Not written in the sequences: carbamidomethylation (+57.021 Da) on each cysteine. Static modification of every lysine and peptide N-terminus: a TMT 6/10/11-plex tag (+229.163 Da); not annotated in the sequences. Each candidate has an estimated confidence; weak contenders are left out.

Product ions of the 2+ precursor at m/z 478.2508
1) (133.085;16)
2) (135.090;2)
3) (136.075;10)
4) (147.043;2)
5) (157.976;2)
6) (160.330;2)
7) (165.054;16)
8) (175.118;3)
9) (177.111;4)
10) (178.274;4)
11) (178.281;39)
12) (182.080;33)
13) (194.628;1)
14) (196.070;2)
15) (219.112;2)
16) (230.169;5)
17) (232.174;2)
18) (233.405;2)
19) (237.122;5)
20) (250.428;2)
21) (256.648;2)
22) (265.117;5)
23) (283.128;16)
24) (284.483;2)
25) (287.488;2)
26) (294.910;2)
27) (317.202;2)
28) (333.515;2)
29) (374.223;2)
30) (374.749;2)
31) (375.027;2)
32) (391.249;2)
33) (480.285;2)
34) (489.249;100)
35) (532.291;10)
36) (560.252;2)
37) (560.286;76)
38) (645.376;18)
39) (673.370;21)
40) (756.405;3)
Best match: SGDAITY
Probability correct: 99%
Calculated monoisotopic mass: 954.4861 Da
Mass error: +1.0 ppm
Matched intensity: 71%
Bonds covered: 6 of 6
Source protein: Complement factor H (CFH, A0A8C0S2A6)
Residues: 286-292
Neutral mass: 954.487 Da
Order not fixed by the main ion series: none
Explained peaks: 182.080 = y1 +Y; 283.128 = y2 +T; 317.202 = b1 +S; 374.223 = b2 +G; 489.249 = b3 +D; 560.286 = b4 +A; 673.370 = b5 +I; 265.117 = y2-H2O; 756.405 = b6-H2O; 532.291 = a4; 645.376 = a5; 136.075 = immonium Y; 230.169 = intact tag

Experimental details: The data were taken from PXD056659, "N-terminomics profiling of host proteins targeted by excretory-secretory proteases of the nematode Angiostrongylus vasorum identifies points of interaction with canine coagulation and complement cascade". Species in the dataset: Canis lupus familiaris and Angiostrongylus vasorum. The digesting enzyme was trypsin. Fragmentation by HCD; spectra measured on Orbitrap Fusion Lumos.